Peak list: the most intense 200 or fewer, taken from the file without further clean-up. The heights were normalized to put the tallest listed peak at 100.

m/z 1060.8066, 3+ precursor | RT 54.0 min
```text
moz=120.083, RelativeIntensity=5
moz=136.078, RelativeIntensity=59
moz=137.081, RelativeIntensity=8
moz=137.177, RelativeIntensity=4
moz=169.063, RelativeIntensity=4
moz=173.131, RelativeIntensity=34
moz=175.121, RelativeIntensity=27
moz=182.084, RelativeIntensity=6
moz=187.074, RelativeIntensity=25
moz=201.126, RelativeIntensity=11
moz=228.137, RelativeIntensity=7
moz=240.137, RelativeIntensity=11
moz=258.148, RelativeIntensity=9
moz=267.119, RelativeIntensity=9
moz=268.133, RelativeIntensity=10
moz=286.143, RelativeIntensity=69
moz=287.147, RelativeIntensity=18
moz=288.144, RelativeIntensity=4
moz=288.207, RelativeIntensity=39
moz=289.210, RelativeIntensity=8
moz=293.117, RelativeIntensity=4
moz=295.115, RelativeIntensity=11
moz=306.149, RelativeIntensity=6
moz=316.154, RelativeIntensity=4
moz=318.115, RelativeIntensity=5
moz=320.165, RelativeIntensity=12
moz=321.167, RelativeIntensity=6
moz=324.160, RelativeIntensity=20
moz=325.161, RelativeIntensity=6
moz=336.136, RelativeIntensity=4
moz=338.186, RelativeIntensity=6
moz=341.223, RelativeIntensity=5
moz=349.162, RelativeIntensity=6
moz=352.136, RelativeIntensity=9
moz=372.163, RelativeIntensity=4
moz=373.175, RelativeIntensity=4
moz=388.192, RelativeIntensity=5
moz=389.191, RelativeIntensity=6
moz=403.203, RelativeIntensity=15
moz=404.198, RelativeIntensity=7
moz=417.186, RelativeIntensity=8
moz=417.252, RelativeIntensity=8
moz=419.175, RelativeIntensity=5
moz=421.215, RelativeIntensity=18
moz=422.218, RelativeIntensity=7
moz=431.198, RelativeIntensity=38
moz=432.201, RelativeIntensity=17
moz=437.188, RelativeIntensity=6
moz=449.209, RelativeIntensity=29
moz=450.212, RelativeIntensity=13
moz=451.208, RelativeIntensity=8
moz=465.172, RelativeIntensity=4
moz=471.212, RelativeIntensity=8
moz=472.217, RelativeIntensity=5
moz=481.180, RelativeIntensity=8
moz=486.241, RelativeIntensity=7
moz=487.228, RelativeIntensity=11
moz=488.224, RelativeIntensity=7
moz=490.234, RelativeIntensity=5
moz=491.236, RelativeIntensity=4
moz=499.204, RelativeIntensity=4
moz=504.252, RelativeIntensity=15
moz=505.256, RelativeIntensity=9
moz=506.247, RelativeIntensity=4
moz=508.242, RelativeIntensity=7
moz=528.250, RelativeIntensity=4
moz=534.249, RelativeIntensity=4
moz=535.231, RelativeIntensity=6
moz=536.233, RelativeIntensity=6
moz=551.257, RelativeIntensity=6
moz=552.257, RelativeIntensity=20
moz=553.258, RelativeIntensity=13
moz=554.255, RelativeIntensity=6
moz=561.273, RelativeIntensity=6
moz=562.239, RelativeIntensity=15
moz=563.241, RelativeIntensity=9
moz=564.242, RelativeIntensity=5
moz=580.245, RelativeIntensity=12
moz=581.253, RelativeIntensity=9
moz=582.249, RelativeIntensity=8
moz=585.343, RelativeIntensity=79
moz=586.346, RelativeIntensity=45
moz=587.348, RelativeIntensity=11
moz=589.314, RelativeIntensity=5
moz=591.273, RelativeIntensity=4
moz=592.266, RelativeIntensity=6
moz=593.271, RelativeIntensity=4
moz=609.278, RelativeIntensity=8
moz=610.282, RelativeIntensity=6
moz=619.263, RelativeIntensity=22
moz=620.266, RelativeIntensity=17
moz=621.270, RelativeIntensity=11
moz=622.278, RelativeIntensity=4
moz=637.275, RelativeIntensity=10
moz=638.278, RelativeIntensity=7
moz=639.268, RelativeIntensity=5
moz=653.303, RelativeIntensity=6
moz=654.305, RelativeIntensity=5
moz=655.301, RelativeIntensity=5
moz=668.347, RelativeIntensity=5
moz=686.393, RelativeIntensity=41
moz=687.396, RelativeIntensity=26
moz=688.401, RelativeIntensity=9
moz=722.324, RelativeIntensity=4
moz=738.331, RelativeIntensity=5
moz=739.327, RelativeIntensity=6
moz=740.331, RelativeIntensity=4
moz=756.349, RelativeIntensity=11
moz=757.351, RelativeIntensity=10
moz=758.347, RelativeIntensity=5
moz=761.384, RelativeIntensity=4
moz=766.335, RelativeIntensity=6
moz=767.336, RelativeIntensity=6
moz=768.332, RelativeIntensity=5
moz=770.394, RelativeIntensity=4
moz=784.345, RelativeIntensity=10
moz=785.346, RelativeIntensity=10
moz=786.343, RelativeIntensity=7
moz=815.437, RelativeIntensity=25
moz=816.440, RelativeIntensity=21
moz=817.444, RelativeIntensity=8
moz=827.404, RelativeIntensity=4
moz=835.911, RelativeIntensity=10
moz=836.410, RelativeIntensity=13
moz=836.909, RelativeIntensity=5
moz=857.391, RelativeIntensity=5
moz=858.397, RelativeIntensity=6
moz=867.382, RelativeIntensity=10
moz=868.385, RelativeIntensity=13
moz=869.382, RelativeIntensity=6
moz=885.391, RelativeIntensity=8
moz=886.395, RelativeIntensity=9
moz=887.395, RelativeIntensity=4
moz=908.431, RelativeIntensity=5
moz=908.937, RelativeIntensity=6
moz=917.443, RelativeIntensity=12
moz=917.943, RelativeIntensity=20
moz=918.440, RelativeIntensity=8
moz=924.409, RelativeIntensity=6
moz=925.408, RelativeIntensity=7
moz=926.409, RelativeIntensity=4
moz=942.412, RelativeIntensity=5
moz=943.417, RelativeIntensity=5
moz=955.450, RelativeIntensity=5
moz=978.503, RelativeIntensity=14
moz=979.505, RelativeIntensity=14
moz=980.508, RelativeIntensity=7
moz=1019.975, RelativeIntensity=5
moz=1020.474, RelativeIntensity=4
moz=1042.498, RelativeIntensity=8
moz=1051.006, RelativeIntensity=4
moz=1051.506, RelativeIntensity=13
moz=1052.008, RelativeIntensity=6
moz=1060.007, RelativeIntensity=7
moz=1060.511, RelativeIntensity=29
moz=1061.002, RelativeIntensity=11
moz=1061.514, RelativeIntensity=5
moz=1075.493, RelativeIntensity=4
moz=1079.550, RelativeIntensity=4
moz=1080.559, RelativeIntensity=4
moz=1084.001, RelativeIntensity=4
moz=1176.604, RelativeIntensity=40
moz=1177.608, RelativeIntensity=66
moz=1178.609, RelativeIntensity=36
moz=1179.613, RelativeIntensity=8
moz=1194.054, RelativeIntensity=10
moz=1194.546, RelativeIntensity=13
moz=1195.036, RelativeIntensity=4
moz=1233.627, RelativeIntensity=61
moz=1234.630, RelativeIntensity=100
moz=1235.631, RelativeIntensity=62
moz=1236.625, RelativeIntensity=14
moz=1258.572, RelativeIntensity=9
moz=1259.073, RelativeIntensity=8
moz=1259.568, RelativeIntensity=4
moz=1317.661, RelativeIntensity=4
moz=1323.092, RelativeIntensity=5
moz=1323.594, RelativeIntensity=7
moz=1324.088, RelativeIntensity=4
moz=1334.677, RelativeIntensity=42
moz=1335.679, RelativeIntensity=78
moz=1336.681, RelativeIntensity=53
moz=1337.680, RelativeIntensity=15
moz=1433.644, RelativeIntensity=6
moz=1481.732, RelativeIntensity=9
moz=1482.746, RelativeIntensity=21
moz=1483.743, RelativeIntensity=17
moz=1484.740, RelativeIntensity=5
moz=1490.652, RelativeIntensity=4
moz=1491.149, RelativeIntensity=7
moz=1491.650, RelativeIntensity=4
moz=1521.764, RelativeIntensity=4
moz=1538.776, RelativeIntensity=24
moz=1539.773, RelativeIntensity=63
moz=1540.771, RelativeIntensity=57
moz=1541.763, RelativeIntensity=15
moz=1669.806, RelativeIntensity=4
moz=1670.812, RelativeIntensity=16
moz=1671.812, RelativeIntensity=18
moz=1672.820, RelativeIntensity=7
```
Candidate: TVDGYEEGYQENWVEDHGDYLTLEYR, 0.90
Formula: C141H194N34O51
Precursor error: +10.9 ppm
Explained intensity: 10%
Protein: Uncharacterized protein (CKN69_07385, A0A2R8A3B3)
Observed mass: 3179.398 Da
Fragment annotation: [(136.08, "immonium Y"), (137.08, "immonium Y iso1"), (173.13, "a2"), (175.12, "y1"), (201.13, "b2"), (316.15, "b3"), (338.19, "y2"), (373.18, "b4"), (955.45, "y15^2+"), (1019.98, "y16^2+"), (1020.47, "y16^2+ iso1"), (1075.49, "y17-17^2+"), (1084.00, "y17^2+"), (1194.05, "y19^2+"), (1194.55, "y19^2+ iso1"), (1258.57, "y20^2+"), (1259.07, "y20^2+ iso1"), (1259.57, "y20^2+ iso2"), (1323.09, "y21^2+"), (1323.59, "y21^2+ iso1"), (1324.09, "y21^2+ iso2"), (1490.65, "y24^2+"), (1491.15, "y24^2+ iso1"), (1491.65, "y24^2+ iso2")]
Likely also present: EGVYMGFTGPTYETPAEIR [z=2] - b2 187.07, b3 286.14, y2 288.21, y3 417.25, b4 449.21, y5 585.34, b6 637.28, y6 686.39, b7 784.35, y7 815.44, b8 885.39, b9 942.41, y8 978.50, y9 1079.55, y10 1176.60, y11 1233.63, y12 1334.68, y14 1538.78, y15 1669.81

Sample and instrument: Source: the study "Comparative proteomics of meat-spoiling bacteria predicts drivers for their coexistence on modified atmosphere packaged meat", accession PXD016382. Conditions of this sample: material: bacterial cells; medium: meat simulation medium; time: exponential growth phase. Enzyme used for proteolysis: trypsin. The peptide ions were fragmented by HCD; the mass spectrometer was Q Exactive HF-X.